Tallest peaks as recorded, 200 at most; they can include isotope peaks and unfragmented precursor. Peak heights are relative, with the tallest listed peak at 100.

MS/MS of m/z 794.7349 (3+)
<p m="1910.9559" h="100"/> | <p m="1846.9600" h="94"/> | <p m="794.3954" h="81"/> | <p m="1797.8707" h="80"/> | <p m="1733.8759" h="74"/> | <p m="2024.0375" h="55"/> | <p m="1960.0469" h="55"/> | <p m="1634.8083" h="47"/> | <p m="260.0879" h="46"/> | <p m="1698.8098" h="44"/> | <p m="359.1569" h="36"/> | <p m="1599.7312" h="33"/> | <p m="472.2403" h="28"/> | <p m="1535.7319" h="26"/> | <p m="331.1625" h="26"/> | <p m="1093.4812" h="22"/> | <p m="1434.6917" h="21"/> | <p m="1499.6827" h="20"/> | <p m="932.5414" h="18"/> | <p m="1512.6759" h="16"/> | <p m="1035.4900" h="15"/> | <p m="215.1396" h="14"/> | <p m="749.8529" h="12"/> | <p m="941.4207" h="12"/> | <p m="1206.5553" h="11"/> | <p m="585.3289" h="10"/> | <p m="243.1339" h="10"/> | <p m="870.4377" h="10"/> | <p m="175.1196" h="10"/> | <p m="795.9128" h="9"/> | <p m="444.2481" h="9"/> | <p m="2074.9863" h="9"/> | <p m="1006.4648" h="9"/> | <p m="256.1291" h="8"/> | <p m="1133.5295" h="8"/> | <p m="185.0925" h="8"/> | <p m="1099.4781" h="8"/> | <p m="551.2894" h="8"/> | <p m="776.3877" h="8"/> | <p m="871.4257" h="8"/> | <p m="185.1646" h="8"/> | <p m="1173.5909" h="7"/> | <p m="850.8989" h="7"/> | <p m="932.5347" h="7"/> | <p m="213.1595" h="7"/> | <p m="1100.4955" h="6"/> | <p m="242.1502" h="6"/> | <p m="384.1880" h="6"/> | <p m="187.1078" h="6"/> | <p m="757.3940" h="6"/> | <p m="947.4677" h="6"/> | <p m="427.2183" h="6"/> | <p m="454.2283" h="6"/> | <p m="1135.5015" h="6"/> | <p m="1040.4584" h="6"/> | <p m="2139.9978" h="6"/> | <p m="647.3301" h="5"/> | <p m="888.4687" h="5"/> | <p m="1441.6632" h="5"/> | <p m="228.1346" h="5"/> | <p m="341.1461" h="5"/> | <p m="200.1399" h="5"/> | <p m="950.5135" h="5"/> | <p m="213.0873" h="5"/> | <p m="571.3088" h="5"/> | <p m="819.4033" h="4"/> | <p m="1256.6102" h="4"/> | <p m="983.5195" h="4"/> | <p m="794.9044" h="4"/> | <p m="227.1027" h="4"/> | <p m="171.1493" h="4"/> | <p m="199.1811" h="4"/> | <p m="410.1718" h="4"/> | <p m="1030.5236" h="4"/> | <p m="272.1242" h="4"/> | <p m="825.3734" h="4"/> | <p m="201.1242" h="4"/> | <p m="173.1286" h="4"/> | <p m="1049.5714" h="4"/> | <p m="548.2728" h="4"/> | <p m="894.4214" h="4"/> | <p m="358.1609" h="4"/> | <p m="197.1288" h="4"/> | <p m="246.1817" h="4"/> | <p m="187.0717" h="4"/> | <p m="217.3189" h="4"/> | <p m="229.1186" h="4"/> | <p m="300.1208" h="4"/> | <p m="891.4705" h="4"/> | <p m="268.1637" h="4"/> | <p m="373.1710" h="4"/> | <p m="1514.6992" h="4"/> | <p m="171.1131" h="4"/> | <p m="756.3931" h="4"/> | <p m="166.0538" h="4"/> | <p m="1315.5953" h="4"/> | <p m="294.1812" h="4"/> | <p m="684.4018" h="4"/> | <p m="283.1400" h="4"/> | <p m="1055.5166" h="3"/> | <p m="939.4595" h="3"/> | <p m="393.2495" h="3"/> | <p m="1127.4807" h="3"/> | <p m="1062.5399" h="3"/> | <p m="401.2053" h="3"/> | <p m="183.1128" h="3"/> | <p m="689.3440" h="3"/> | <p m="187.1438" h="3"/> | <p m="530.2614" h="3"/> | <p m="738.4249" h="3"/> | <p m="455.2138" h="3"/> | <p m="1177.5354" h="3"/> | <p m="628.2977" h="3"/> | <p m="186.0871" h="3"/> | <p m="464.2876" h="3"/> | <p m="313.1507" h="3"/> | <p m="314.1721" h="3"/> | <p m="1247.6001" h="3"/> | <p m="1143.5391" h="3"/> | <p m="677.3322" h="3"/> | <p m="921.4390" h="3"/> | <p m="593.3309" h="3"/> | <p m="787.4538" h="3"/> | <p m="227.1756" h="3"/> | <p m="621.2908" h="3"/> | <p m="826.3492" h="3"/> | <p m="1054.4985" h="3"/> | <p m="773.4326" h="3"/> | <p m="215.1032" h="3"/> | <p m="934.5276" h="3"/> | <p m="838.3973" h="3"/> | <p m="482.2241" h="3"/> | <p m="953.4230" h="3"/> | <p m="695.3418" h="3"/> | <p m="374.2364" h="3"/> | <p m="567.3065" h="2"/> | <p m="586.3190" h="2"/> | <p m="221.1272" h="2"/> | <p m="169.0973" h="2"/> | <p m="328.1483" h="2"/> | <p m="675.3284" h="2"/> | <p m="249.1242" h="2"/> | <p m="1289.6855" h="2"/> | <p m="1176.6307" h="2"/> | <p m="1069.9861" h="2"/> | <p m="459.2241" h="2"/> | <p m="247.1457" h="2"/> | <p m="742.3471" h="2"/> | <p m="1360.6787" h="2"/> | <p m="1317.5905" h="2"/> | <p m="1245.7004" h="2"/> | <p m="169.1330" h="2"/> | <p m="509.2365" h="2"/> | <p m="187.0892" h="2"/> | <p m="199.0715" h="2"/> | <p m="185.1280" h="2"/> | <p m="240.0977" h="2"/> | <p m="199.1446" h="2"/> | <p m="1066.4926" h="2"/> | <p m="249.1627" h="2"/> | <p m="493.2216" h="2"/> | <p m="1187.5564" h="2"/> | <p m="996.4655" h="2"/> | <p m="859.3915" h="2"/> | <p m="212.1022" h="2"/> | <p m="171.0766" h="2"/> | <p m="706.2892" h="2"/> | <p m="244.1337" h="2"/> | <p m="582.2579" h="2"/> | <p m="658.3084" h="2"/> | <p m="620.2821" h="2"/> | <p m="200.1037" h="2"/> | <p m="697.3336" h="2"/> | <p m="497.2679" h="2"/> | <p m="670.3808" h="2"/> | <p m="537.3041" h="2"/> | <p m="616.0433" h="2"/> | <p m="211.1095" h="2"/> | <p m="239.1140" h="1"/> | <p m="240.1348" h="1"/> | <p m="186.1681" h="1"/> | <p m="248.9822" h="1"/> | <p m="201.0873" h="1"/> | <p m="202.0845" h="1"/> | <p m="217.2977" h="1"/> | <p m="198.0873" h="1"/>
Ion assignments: y1 +R at 175.1196, y3^2+ +TM[Oxidation] at 212.1022, y10 at 1099.4781, y11^2+ +R at 628.2977, y12 +W at 1441.6632, y13^2+ +G at 749.8529, y14 +T at 1599.7312, y15 +V at 1698.8098, y16 +V at 1797.8707, y17 +I at 1910.9559, y18 +I at 2024.0375, b3 +SGD at 260.0879, b4 +V at 359.1569, b5 +I at 472.2403, b6 +I at 585.3289, b7 +V at 684.4018, y5-H2O at 620.2821, y10-CH4SO at 1035.4900, y13-CH4SO at 1434.6917, y14-CH4SO at 1535.7319, y15-CH4SO at 1634.8083, y16-CH4SO at 1733.8759, y17-CH4SO at 1846.9600, y17-NH3^2+ at 947.4677, y18-CH4SO at 1960.0469, b4-H2O at 341.1461, b5-H2O at 454.2283, a4 at 331.1625, a5 at 444.2481, int. GSG at 202.0845, int. GDV at 272.1242
Candidate: SGDVIIVVTGWRPGSGYTNTM[Oxidation]R (confidence 0.85); alternatively anything else (confidence 0.15)
Modifications: oxidation on M21 | Theoretical neutral mass: 2381.1798 Da | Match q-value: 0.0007 | Protein: Pyruvate kinase (pkmb, A0A8M2BA79) | Protein positions: 560-581 | Order not fixed by the main ion series: S1-D3, P13-N19, T20-M21

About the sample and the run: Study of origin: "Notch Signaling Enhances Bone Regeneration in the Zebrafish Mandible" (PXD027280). Species: Danio rerio. Recorded for this sample: material: regenerating mandible tissue. The enzyme used for digestion was trypsin. For these measurements the instrument was Q Exactive HF. Multiply charged fragments may be listed at their singly charged m/z, since the data were charge-deconvoluted.